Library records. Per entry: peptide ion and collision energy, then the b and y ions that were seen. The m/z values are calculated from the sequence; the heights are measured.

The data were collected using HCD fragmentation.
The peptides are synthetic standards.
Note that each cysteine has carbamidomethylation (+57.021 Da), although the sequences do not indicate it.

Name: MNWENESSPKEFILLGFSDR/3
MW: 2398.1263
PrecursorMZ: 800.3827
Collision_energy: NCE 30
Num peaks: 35
175.1190 160 y1
246.0907 440 b2
290.1459 20 y2
347.6796 20 y6++
377.1779 70 y3
432.1700 110 b3
524.2463 150 y4
561.2126 50 b4
581.2678 999 y5
662.8666 20 y11++
666.7799 20 b11++
694.3519 579 y6
711.3930 150 y12++
740.3141 30 b12++
754.9090 70 y13++
796.8561 20 b13++
798.4250 120 y14++
804.2981 30 b6
807.4359 480 y7
853.3981 10 b14++
862.9464 80 y15++
919.9678 360 y16++
978.3622 10 b8
984.4891 340 y17++
1067.5884 80 y9
1077.5287 559 y18++
1134.5502 180 y19++
1196.6310 80 y10
1324.7260 20 y11
1332.5525 20 b11
1421.7787 70 y12
1479.6208 30 b12
1508.8108 20 y13
1592.7050 20 b13
1595.8428 20 y14

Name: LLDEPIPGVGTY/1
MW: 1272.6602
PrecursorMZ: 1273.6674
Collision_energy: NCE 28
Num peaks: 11
342.2024 10 b3
471.2449 40 b4
568.2977 60 b5
593.2930 999 y6
681.3818 70 b6
706.3770 10 y7
803.4298 70 y8
835.4560 10 b8
934.5244 90 b9
991.5459 10 b10
1092.5935 10 b11

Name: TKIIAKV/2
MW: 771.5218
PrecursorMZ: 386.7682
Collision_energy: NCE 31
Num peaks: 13
118.0863 599 y1
230.1499 859 b2
246.1812 999 y2
317.2183 909 y3
328.2287 60 b6++
336.2444 180 y6++
343.2340 450 b3
430.3024 549 y4
456.3181 140 b4
527.3552 150 b5
543.3865 869 y5
655.4501 60 b6
671.4814 60 y6

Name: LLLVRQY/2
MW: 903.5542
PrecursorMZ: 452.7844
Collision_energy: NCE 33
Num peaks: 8
182.0812 40 y1
227.1754 180 b2
310.1397 20 y2
340.2595 10 b3
466.2408 100 y3
565.3093 290 y4
678.3933 999 y5
791.4774 230 y6

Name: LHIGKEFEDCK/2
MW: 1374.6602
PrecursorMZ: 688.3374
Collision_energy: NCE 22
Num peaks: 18
147.1128 50 y1
251.1503 999 b2
307.1435 809 y2
364.2343 490 b3
421.2558 50 b4
422.1704 120 y3
549.3508 50 b5
551.2130 40 y4
563.2659 60 y9++
615.2846 130 b10++
631.7953 470 y10++
678.3933 70 b6
698.2814 90 y5
827.3240 150 y6
954.5043 80 b8
1012.4404 659 y8
1069.5312 719 b9
1125.5245 869 y9

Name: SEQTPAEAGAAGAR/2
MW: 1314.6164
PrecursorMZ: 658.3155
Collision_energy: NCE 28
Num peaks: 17
175.1190 20 y1
217.0819 100 b2
303.1775 20 y3
345.1405 140 b3
374.2146 30 y4
435.7250 140 y10++
445.2518 10 y5
446.1881 190 b4
486.2489 50 y11++
502.2732 80 y6
550.2782 20 y12++
573.3104 120 y7
702.3529 80 y8
773.3900 50 y9
870.4428 999 y10
971.4905 180 y11
1099.5491 40 y12

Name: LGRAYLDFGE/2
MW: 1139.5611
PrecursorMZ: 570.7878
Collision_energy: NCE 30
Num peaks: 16
148.0604 350 y1
171.1128 20 b2
205.0819 549 y2
327.2139 30 b3
352.1503 130 y3
395.2163 120 b7++
398.2510 20 b4
467.1772 20 y4
468.7505 20 b8++
497.2613 20 b9++
561.3143 220 b5
674.3984 180 b6
789.4254 999 b7
936.4938 340 b8
993.5153 250 b9
1027.4844 20 y9

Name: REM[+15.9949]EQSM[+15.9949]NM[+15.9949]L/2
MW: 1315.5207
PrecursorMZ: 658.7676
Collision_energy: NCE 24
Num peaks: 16
279.1373 100 y2
286.1510 20 b2
393.1802 110 y3
433.1864 40 b3
462.6811 20 b7++
519.7026 220 b8++
540.2156 40 y4
562.2290 70 b4
593.2203 999 b9++
690.2875 250 b5
755.3062 20 y6
777.3196 80 b6
884.3488 10 y7
924.3550 210 b7
1038.3979 150 b8
1185.4333 20 b9

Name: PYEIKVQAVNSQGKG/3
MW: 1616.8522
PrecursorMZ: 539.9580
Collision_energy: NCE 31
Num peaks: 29
195.1108 49 y4++
204.1343 195 y2
261.1234 463 b2
261.1557 268 y3
365.7103 49 b6++
389.2143 97 y4
390.1660 317 b3
429.7396 24 b7++
465.2582 73 b8++
476.2463 219 y5
503.2500 219 b4
514.7924 49 b9++
558.3120 317 y11++
571.8138 73 b10++
590.2892 487 y6
614.8541 390 y12++
631.3450 49 b5
679.3754 707 y13++
689.3577 244 y7
707.8699 49 b13++
730.4134 73 b6
760.3948 366 y8
760.9070 999 y14++
858.4720 24 b7
888.4534 292 y9
929.5091 73 b8
987.5218 195 y10
1028.5775 49 b9
1115.6167 73 y11

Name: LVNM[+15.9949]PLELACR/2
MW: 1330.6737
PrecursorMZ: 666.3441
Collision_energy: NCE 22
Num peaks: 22
175.1190 20 y1
213.1598 100 b2
327.2027 160 b3
335.1496 50 y2
406.1867 80 y3
429.7287 30 y7++
474.2381 360 b4
503.2464 70 y8++
519.2708 120 y4
560.2679 999 y9++
609.8021 110 y10++
648.3134 90 y5
684.3749 30 b6
761.3975 40 y6
813.4175 50 b7
858.4502 969 y7
926.5016 40 b8
997.5387 20 b9
1005.4856 130 y8
1119.5286 200 y9
1157.5693 20 b10
1218.5969 10 y10

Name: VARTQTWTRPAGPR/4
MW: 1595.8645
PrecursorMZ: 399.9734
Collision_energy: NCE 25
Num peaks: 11
171.1128 10 b2
377.7196 140 y7++
400.2303 20 y4
470.7592 170 y8++
476.2603 130 y12+++
497.2831 30 y5
499.9393 999 y13+++
521.2831 130 y9++
556.3202 30 b5
635.8362 10 y11++
657.3679 20 b6